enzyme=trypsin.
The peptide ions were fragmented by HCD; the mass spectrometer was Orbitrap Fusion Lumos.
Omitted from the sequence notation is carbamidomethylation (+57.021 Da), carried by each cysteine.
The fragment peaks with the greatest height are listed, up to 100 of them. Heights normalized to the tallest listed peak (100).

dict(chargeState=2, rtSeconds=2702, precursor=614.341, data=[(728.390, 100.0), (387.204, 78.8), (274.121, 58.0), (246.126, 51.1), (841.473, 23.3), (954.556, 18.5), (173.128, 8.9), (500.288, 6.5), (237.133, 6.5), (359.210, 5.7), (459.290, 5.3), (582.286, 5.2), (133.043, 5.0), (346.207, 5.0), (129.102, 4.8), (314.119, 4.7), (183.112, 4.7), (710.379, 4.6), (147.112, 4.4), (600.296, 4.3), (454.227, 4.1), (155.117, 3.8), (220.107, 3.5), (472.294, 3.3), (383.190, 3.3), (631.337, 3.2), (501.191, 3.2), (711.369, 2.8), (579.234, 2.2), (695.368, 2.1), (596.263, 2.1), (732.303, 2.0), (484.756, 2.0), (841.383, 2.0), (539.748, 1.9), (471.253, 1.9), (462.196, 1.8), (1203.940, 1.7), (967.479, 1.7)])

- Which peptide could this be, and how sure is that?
  CLLLPGDLAQK [99%]

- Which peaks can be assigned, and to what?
  129.102 -> y1-H2O, 133.043 -> a1, 147.112 -> y1, 246.126 -> a2, 274.121 -> b2, 346.207 -> y3, 359.210 -> a3, 383.190 -> int(LPGD), 387.204 -> b3, 454.227 -> int(PGDLA), 459.290 -> y4, 472.294 -> a4, 500.288 -> b4, 582.286 -> int(PGDLAQ), 631.337 -> y6, 710.379 -> y7-H2O, 711.369 -> y7-NH3, 728.390 -> y7, 841.473 -> y8, 954.556 -> y9

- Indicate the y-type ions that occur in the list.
  y1, y3, y4, y6, y7, y8 and y9.

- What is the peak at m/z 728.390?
  The identity of the m/z 728.390 peak is y7: the last 7 residues (PGDLAQK), charge 1+.

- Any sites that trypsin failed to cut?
  None.